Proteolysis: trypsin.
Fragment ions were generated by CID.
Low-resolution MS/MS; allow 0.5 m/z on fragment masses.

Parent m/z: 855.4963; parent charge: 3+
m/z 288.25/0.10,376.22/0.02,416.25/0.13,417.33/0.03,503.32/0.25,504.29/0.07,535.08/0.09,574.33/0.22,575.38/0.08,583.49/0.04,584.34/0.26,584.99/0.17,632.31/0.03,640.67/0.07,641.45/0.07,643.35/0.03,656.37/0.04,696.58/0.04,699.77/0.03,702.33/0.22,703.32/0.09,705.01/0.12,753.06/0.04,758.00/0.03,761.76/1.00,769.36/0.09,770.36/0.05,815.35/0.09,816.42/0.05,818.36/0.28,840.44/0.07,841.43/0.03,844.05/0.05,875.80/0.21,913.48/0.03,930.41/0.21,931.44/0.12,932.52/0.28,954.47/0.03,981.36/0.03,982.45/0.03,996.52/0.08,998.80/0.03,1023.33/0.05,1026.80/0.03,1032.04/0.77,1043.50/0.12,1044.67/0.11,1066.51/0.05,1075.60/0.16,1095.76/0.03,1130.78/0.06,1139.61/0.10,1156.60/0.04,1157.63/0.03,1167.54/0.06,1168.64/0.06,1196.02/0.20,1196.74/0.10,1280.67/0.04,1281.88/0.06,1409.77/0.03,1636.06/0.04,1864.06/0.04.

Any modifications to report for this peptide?
Yes (a TMT 6/10/11-plex tag on the N-terminus).

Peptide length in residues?
21 amino acid residues.

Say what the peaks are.
288.25: y2 +LR
416.25: y3 +Q
503.32: y4 +S
574.33: y5 +A
702.33: y6 +Q
815.35: y7 +I
930.41: y8 +D
1043.50: y9 +L
1156.60: y10 +L
656.37: b4
769.36: b5 +L
840.44: b6 +A
954.47: b7 +N
535.08: b8^2 +N
1167.54: b9 +V
584.34: b9^2
1280.67: b10 +L
705.01: b11^2 +Q
761.76: b12^2 +L
818.36: b13^2 +L
875.80: b14^2 +D
932.52: b15^2 +I
1032.04: b17^2 +QA
1075.60: b18^2 +S
1196.02: b20^2 +QL
913.48: y8-NH3
417.33: y3 13C
504.29: y4 13C
575.38: y5 13C
703.32: y6 13C
770.36: b5 13C
816.42: y7 13C
841.43: b6 13C
931.44: y8 13C
1157.63: y10 13C

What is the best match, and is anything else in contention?
(tmt)-QINALANNVLQLLDIQASQLR - 99%

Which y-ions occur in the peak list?
y2, y3, y4, y5, y6, y7, y8, y9 and y10.

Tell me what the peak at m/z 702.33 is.
m/z 702.33 = y6; the last 6 residues (QASQLR), charge 1+.

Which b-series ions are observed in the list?
b4, b5, b6, b7, b8, b9, b10, b11, b12, b13, b14, b15, b17, b18 and b20.